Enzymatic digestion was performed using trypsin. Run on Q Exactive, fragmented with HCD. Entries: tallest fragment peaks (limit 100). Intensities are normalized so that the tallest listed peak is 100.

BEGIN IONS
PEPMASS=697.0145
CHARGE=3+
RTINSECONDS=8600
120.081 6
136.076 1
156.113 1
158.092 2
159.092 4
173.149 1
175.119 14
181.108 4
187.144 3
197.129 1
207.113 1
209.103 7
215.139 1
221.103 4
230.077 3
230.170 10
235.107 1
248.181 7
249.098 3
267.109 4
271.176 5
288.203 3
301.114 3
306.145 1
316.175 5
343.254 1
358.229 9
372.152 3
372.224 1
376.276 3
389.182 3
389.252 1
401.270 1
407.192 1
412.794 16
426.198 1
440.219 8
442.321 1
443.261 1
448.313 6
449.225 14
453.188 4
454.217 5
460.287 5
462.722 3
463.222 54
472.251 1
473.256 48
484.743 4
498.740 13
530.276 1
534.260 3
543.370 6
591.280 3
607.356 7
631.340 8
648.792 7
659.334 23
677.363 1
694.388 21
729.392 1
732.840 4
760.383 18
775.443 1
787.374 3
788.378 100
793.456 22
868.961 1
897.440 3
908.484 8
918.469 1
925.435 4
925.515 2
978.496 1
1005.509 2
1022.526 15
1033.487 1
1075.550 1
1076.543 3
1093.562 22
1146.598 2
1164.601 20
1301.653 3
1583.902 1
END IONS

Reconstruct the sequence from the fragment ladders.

The neutral mass calculated from the precursor m/z 697.0145 and charge 3+ is 2088.022 Da.

y series read C-terminus first; origin at water plus a proton (19.018):
y1 175.119: +156.101 = R
y2 288.203: +113.084 = L/I
y3 389.252: +101.049 = T
y4 460.287: +71.035 = A
y5 607.356: +147.069 = F
y6 694.388: +87.032 = S
y7 793.456: +99.068 = V
y8 908.484: +115.028 = D
y9 1022.526: +114.042 = N
y10 1093.562: +71.036 = A
y11 1164.601: +71.039 = A
y12 1301.653: +137.052 = H
Gap from the last y ion to MH+: 787.38 = a stretch that the mass alone does not identify

Take a proton (1.007) as the start and read the b series from the N-terminus:
b1 358.229: +357.222 = Q with the terminal +229.16
b2 473.256: +115.027 = D
b3 659.334: +186.078 = W
b4 788.378: +129.044 = E
b5 925.435: +137.057 = H

The peptide that matches is [+229.1629]-QDWEHAANDVSFATIR, with a calculated mass of 2088.023 Da. The steps do not tell L from I, so the letters chosen there are not shown by the ladders.

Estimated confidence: confident
Assigned peaks: y1 +R = 175.119, y2 +I = 288.203, y3 +T = 389.252, y4 +A = 460.287, y5 +F = 607.356, y6 +S = 694.388, y7 +V = 793.456, y8 +D = 908.484, y9 +N = 1022.526, y10 +A = 1093.562, y11 +A = 1164.601, y12 +H = 1301.653, b1 +[+229.1629]-Q = 358.229, b2 +D = 473.256, b3 +W = 659.334, b4 +E = 788.378, b5 +H = 925.435, b5 2+ = 463.222, b6 2+ +A = 498.740, b7 2+ +A = 534.260, b8 2+ +N = 591.280, b9 2+ +D = 648.792, y1-NH3 = 158.092, y2-NH3 = 271.176, y3-NH3 = 372.224, y4-NH3 = 443.261, y6-NH3 = 677.363, y7-H2O = 775.443, y9-NH3 = 1005.509, y10-H2O = 1075.550, y10-NH3 = 1076.543, y11-H2O = 1146.598, b5-H2O 2+ = 454.217, b11-H2O 2+ = 732.840, a3 = 631.340, a4 = 760.383, a5 = 897.440, internal HA-CO = 181.108, internal TI-CO = 187.144, internal TI-H2O = 197.129, internal SF-CO = 207.113, internal HA = 209.103, internal TI = 215.139, internal ND = 230.077, internal SF = 235.107, internal EH-H2O = 249.098, internal EH = 267.109, internal AND = 301.114, internal SFA = 306.145, internal AAND = 372.152, internal SFAT = 407.192, internal WEH = 453.188, F immonium = 120.081, W immonium = 159.092, tag ion = 230.170